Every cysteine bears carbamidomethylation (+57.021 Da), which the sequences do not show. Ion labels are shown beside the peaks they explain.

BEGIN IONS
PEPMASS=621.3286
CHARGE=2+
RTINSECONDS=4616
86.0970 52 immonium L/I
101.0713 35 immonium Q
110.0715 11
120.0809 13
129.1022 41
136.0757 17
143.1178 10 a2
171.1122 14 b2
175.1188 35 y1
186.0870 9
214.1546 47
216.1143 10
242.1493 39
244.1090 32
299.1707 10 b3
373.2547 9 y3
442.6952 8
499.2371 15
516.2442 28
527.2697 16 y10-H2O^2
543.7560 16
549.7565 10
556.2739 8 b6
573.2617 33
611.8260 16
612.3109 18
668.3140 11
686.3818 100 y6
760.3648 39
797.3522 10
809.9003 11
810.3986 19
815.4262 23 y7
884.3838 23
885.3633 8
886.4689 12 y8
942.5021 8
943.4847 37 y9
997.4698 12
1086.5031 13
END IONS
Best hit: LGQGAQ[+0.9840]PTDVVR (confident, 99%)
Modifications: deamidation on Q6
Formula: C52H88N16O19
Theoretical neutral mass: 1240.6412 Da
Mass error: +1.2 ppm
Matched intensity: 41%
Residues the ladder does not order: L1-G2, P7-D9

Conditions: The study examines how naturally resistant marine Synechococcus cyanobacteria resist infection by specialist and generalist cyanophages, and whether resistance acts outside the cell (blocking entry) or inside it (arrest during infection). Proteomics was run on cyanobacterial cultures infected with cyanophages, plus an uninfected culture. Sample details: organism: Synechococcus; treatment: cyanophage infection. For digestion, trypsin was used. Acquisition: HCD on Q Exactive.